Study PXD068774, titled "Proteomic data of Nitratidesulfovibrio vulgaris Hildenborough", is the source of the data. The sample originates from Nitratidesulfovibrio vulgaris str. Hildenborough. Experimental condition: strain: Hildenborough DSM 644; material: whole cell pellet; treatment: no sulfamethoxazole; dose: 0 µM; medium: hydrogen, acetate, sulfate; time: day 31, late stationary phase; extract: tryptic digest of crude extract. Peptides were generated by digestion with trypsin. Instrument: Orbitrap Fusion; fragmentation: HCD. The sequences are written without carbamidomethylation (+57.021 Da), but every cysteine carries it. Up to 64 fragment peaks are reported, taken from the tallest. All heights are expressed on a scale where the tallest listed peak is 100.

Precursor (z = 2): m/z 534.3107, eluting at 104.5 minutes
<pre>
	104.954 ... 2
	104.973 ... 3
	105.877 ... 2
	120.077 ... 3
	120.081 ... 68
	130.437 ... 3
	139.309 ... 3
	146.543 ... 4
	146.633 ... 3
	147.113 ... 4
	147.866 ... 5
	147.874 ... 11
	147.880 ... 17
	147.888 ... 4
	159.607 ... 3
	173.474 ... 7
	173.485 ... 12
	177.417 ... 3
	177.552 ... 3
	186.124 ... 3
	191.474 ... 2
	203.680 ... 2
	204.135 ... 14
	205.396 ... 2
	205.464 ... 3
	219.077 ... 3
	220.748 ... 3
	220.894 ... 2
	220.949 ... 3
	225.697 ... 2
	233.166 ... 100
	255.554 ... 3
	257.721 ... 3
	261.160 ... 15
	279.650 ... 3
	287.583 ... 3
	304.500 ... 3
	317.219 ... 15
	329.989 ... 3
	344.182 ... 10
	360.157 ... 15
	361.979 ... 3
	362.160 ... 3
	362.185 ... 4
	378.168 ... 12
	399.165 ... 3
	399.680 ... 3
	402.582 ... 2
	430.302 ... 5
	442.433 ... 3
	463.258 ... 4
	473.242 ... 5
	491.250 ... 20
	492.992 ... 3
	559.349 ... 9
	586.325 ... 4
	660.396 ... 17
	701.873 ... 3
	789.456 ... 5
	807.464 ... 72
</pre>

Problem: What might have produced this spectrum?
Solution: FIFTEILGK
Reliability: firm
Competing matches: none

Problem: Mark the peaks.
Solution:
- 233.166: a2
- 807.464: y7
- 120.081: imm F
- 491.250: int(IFTE)
- 660.396: y6
- 261.160: b2
- 317.219: y3
- 360.157: int(FTE-H2O)
- 204.135: y2
- 378.168: int(FTE)
- 344.182: int(TEI)
- 559.349: y5
- 430.302: y4
- 789.456: y7-H2O
- 147.113: y1
- 186.124: y2-H2O